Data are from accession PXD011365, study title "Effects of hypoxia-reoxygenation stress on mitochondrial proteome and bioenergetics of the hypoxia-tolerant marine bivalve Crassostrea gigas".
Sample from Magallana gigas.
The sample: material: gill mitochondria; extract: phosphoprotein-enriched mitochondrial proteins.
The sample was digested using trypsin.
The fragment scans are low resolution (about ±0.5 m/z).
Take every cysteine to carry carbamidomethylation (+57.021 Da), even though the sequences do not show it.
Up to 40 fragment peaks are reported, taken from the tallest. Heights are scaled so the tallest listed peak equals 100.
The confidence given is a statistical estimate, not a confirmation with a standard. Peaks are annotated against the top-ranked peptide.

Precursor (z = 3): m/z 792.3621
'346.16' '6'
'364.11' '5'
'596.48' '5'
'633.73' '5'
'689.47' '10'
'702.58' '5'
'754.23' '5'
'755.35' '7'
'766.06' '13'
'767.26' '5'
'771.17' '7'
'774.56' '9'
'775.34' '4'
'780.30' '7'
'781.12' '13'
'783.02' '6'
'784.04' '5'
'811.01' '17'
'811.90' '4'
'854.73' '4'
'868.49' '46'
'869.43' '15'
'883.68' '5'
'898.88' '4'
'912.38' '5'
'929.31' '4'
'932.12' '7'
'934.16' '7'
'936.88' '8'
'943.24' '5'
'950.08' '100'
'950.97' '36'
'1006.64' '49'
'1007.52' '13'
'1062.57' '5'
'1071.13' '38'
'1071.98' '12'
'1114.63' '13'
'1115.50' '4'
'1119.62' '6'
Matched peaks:
  596.48 y10 2+
  689.47 y11 2+
  811.01 y13 2+
  868.49 y14 2+
  950.08 y15 2+
  1006.64 y16 2+
  1071.13 y17 2+
  1114.63 y18 2+
  364.11 b3
  755.35 b6
  346.16 b3-H2O
Hits: {"FSELYDNEWTDATEELKER": "99%"}
Modified residues: none | Formula: C104H151N25O39 | Calculated monoisotopic mass: 2374.0601 Da | Measured neutral mass: 2374.064 Da | Residues whose order the peaks leave open: N7-E8, T10-R19